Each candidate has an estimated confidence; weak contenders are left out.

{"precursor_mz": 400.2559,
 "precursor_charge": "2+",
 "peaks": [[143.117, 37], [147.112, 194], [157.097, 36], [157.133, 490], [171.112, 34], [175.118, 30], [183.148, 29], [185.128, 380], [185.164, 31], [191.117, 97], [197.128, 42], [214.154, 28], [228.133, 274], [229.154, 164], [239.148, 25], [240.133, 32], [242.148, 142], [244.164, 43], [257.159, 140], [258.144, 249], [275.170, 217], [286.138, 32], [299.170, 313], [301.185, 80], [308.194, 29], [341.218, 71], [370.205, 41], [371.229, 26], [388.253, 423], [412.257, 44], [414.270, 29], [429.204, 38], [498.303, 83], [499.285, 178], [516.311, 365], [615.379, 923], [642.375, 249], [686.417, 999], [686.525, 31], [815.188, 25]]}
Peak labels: 147.112 [y1 +K] | 275.170 [y2 +Q] | 388.253 [y3 +I] | 516.311 [y4 +Q] | 615.379 [y5 +V] | 308.194 [y5 2+] | 686.417 [y6 +A] | 185.128 [b2 +LA] | 412.257 [b4 +VQ] | 257.159 [y2-H2O] | 258.144 [y2-NH3] | 371.229 [y3-NH3] | 498.303 [y4-H2O] | 499.285 [y4-NH3] | 157.133 [a2] | 143.117 [internal-AV-CO] | 171.112 [internal-AV] | 214.154 [internal-QI-CO] | 228.133 [internal-VQ] | 242.148 [internal-QI] | 299.170 [internal-AVQ] | 341.218 [internal-VQI] | 370.205 [internal-QIQ]
Best match: LAVQIQK [0.99]
PTMs: none | Elemental formula: C36H66N10O10 | Calculated monoisotopic mass: 798.4963 Da | Share of listed intensity explained: 85% | Protein: Eukaryotic initiation factor 4A-III (EIF4A3, P38919) | Precursor neutral mass: 798.497 Da | Peptide ends: one end was not made by the enzyme | Order taken from the database: none

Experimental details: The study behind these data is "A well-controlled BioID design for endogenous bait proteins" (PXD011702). Species of origin: Homo sapiens. Conditions of this sample: strain: HCT116; material: cells; treatment: doxorubicin and biotin; dose: doxorubicin 1 µM; biotin 50 µM; time: 24 h; medium: McCoy's 5A with dialyzed FBS; extract: streptavidin enrichment of biotinylated proteins. The peptides result from digestion with trypsin. Recorded on Q Exactive. Note that fragments of known charge are reported as if singly charged.